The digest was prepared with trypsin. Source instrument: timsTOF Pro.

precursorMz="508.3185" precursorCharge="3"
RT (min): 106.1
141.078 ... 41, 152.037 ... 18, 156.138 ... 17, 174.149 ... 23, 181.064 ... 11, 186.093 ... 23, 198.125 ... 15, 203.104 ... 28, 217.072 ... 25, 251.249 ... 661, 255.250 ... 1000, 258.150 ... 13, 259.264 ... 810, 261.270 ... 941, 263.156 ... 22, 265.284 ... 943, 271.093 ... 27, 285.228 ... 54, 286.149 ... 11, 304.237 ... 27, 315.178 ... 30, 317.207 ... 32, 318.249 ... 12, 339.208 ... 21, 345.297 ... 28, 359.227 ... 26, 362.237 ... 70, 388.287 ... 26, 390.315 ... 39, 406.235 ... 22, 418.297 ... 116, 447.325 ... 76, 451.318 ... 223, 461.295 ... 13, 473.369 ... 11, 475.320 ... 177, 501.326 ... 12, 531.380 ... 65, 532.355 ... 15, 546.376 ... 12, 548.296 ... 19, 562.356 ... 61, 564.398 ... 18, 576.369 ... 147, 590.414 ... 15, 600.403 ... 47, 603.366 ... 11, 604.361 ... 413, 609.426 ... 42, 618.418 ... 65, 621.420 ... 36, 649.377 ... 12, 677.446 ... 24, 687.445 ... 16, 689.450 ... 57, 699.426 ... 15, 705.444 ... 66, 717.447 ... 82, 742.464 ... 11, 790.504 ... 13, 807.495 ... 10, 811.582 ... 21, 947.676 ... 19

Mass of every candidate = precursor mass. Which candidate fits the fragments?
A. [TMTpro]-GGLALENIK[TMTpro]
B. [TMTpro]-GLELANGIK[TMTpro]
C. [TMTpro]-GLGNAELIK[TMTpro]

The answer is B, [TMTpro]-GLELANGIK[TMTpro]. Match counts for b and y ions: 4 for A, 7 for B and 4 for C.

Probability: 99%
Fragment ions: b1 362.237, a2 447.325, y1 451.318, b2 475.320, y2 564.398, a3 576.369, b3 604.361, y3 621.420, a4 689.450, b4-H2O 699.426, b4 717.447